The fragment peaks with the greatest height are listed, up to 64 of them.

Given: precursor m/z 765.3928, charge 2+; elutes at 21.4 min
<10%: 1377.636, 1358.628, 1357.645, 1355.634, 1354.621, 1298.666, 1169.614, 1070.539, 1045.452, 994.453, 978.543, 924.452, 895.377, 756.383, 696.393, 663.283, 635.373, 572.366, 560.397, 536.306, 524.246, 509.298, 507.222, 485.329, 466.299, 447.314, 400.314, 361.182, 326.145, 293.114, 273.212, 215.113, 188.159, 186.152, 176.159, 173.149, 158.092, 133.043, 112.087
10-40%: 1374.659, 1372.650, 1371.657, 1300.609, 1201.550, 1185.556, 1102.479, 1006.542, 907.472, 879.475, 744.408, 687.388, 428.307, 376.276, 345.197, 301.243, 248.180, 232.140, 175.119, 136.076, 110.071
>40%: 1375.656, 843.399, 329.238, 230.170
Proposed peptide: [+229.1629]-VVGSDGYVYEGR (secure)
Formula: C65[13C]4H105N16[15N]O22 | Monoisotopic mass: 1528.7725 Da | Error: -0.9 ppm | Share of listed intensity explained: 62% | Backbone bonds with an ion: 11 of 11 | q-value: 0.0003 | Source protein: N-acetylmuramoyl-L-alanine amidase (PGLYRP2, Q96PD5) | Location: 450-461 | Measured neutral mass: 1528.771 Da | Order not shown by the fragments: none
Labelled peaks: 175.12 (y1+); 232.14 (y2+); 361.18 (y3+); 524.25 (y4+); 843.40 (y7+); 1045.45 (y9+); 1102.48 (y10+); 1201.55 (y11+); 329.24 (b1+); 428.31 (b2+); 485.33 (b3+); 572.37 (b4+); 687.39 (b5+); 744.41 (b6+); 907.47 (b7+); 1006.54 (b8+); 1169.61 (b9+); 158.09 (y1-NH3+); 215.11 (y2-NH3+); 507.22 (y4-NH3+); 301.24 (a1+); 400.31 (a2+); 879.48 (a7+); 978.54 (a8+); 756.38 (precursor-H2O++); 293.11 (internal YE); 112.09 (imm(R-NH3)); 136.08 (imm(Y)); 230.17 (cleaved tag)

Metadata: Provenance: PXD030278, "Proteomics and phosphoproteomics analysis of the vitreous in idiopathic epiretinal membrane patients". Material from Homo sapiens was analysed. Sample details: material: vitreous humor. The sample was digested using trypsin. Note that the data were acquired on Orbitrap Exploris 480 with HCD fragmentation.